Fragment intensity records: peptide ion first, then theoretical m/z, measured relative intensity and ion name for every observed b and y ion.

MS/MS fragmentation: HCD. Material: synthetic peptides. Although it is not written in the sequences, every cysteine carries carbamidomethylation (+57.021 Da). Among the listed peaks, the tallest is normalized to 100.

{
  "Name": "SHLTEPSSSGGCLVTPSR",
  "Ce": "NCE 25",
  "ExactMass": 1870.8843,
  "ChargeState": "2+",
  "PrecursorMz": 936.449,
  "peak_list": [[225.098, 26, "b2+"], [338.182, 29, "b3+"], [359.204, 12, "y3+"], [439.230, 14, "b4+"], [460.251, 15, "y4+"], [568.273, 58, "b5+"], [652.817, 1, "y13++"], [824.404, 7, "y16++"], [839.389, 2, "b8+"], [892.933, 7, "y17++"], [946.477, 8, "y9+"], [1033.510, 5, "y10+"], [1120.542, 2, "y11+"], [1304.626, 100, "y13+"], [1412.647, 14, "b14+"], [1433.669, 14, "y14+"], [1513.695, 5, "b15+"], [1534.717, 23, "y15+"], [1647.801, 13, "y16+"]]
}

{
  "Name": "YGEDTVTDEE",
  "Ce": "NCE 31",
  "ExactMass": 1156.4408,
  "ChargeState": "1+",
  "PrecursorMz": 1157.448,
  "peak_list": [[148.060, 5, "y1+"], [221.092, 25, "b2+"], [277.103, 10, "y2+"], [350.135, 38, "b3+"], [392.130, 8, "y3+"], [465.162, 100, "b4+"], [493.178, 17, "y4+"], [566.209, 55, "b5+"], [592.246, 14, "y5+"], [665.278, 29, "b6+"], [693.294, 8, "y6+"], [766.325, 13, "b7+"], [881.352, 22, "b8+"]]
}

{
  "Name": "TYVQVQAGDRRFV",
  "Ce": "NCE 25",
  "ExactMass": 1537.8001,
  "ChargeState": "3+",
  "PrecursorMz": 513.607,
  "peak_list": [[265.118, 24, "b2+"], [364.187, 3, "b3+"], [474.754, 4, "y8++"], [524.288, 12, "y9++"], [577.357, 2, "y4+"], [588.318, 42, "y10++"], [637.852, 100, "y11++"], [719.372, 6, "b6+"]]
}

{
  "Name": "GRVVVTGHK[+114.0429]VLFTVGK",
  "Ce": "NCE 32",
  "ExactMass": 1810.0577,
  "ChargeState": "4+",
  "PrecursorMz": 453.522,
  "peak_list": [[147.113, 50, "y1+"], [204.134, 89, "y2+"], [214.130, 11, "b2+"], [276.163, 7, "y5++"], [303.203, 40, "y3+"], [313.198, 30, "b3+"], [403.735, 19, "b8++"], [404.250, 64, "y4+"], [412.267, 100, "b4+"], [503.308, 16, "y8++"], [511.335, 33, "b5+"], [524.804, 18, "b9++"], [551.319, 54, "y5+"], [571.838, 10, "y9++"], [574.338, 25, "b10++"], [600.348, 15, "y10++"], [612.383, 7, "b6+"], [630.880, 20, "b11++"], [650.872, 22, "y11++"], [664.403, 15, "y6+"], [669.404, 21, "b7+"], [700.406, 9, "y12++"], [806.463, 16, "b8+"]]
}

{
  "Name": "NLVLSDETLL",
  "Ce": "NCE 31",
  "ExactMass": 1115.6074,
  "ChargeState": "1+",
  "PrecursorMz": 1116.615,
  "peak_list": [[228.134, 49, "b2+"], [327.203, 100, "b3+"], [440.287, 22, "b4+"], [527.319, 5, "b5+"], [642.346, 3, "b6+"], [771.388, 6, "b7+"], [872.436, 8, "b8+"]]
}

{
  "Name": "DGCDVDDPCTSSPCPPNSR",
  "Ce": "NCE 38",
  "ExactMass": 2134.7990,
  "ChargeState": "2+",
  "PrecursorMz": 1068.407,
  "peak_list": [[173.056, 9, "b2+"], [175.119, 9, "y1+"], [262.151, 9, "y2+"], [333.086, 33, "b3+"], [376.194, 3, "y3+"], [448.113, 45, "b4+"], [473.247, 17, "y4+"], [547.182, 10, "b5+"], [570.299, 100, "y5+"], [662.209, 5, "b6+"], [680.293, 2, "y12++"], [730.330, 9, "y6+"], [777.236, 2, "b7+"], [827.383, 95, "y7+"], [914.415, 39, "y8+"], [1001.447, 32, "y9+"], [1034.319, 2, "b9+"], [1102.495, 29, "y10+"], [1262.525, 11, "y11+"], [1359.578, 98, "y12+"], [1474.605, 8, "y13+"], [1589.632, 7, "y14+"]]
}

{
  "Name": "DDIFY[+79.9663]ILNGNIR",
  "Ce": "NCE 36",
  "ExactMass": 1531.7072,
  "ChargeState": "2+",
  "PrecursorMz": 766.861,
  "peak_list": [[175.119, 65, "y1+"], [231.061, 37, "b2+"], [288.203, 17, "y2+"], [344.145, 64, "b3+"], [459.267, 81, "y4+"], [491.214, 9, "b4+"], [573.310, 98, "y5+"], [686.394, 94, "y6+"], [734.243, 30, "b5+"], [799.478, 98, "y7+"], [1042.508, 100, "y8+"], [1189.577, 70, "y9+"]]
}

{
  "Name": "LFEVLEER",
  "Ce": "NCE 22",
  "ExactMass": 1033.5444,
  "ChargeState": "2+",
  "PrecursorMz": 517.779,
  "peak_list": [[175.119, 2, "y1+"], [261.160, 53, "b2+"], [304.162, 6, "y2+"], [387.703, 3, "y6++"], [390.202, 23, "b3+"], [433.204, 15, "y3+"], [461.237, 8, "y7++"], [489.271, 10, "b4+"], [546.288, 32, "y4+"], [602.355, 3, "b5+"], [645.357, 33, "y5+"], [774.399, 100, "y6+"], [921.468, 14, "y7+"]]
}

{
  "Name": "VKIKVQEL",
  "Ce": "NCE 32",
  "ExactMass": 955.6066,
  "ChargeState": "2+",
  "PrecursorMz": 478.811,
  "peak_list": [[132.102, 28, "y1+"], [228.171, 28, "b2+"], [261.145, 6, "y2+"], [341.255, 21, "b3+"], [348.742, 2, "b6++"], [389.203, 13, "y3+"], [413.263, 6, "b7++"], [429.276, 43, "y7++"], [469.350, 5, "b4+"], [488.271, 9, "y4+"], [568.418, 5, "b5+"], [616.366, 39, "y5+"], [696.477, 9, "b6+"], [729.451, 100, "y6+"], [825.519, 11, "b7+"], [857.545, 24, "y7+"]]
}

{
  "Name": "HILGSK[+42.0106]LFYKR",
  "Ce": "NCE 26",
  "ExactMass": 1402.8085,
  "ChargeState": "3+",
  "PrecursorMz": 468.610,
  "peak_list": [[175.119, 9, "y1+"], [233.642, 2, "y3++"], [251.150, 32, "b2+"], [303.214, 6, "y2+"], [307.176, 11, "y4++"], [339.700, 4, "b6++"], [363.719, 7, "y5++"], [364.234, 4, "b3+"], [396.242, 2, "b7++"], [421.256, 2, "b4+"], [448.771, 5, "y6++"], [466.277, 26, "y3+"], [492.287, 8, "y7++"], [520.798, 25, "y8++"], [577.340, 100, "y9++"], [613.346, 44, "y4+"], [633.882, 25, "y10++"], [678.393, 15, "b6+"], [726.430, 19, "y5+"], [791.477, 7, "b7+"], [896.535, 2, "y6+"], [938.546, 1, "b8+"], [983.567, 1, "y7+"], [1040.589, 5, "y8+"]]
}